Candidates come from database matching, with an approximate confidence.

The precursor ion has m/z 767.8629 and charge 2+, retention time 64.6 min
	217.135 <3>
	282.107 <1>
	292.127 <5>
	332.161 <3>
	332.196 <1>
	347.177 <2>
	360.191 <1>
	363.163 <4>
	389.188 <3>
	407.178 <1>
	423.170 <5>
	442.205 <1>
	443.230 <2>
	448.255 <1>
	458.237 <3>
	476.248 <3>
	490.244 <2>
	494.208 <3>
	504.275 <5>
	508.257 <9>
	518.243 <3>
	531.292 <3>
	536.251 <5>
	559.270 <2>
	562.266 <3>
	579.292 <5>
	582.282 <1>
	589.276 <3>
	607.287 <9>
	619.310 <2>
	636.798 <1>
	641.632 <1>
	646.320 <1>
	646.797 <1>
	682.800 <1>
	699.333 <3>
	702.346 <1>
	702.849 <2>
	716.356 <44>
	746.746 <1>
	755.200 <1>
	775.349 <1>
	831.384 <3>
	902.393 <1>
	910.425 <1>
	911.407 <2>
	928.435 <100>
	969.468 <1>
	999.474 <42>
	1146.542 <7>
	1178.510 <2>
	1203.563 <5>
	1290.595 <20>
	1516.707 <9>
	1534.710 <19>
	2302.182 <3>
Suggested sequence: MLSGFAPDPDSLER, probability 0.99
Modified residues: none
Formula: C66H103N17O23S
Calculated mass: 1533.7133 Da
Matched intensity: 84%
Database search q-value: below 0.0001
Measured neutral mass: 1533.711 Da
Peaks accounted for:
a2: 217.135
int(SGF): 292.127
b3: 332.161
int(SGFA): 363.163
b4: 389.188
y4: 504.275
a5: 508.257
b5-18: 518.243
b5: 536.251
a6: 579.292
b6-18: 589.276
b6: 607.287
y5: 619.310
y12-18^2+: 636.798
y6-17: 699.333
y13^2+: 702.346
y13^2+ M+1: 702.849
y6: 716.356
y7: 831.384
y8-18: 910.425
y8-17: 911.407
y8: 928.435
y9: 999.474
y10: 1146.542
y11: 1203.563
y12: 1290.595
parent: 1534.710

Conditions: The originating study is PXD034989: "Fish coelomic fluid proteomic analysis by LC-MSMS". The study characterises the proteome of rainbow trout coelomic fluid and looks for proteins that explain why salmonid eggs stay viable after ovulation. Coelomic fluid from three salmonid species was compared with ovarian fluid from non-salmonid fishes. Rainbow trout coelomic fluid was also fractionated by gel filtration and anion exchange, and the fractions that preserved egg viability were analysed. Digestion of the proteins employed trypsin. Spectra from timsTOF Pro.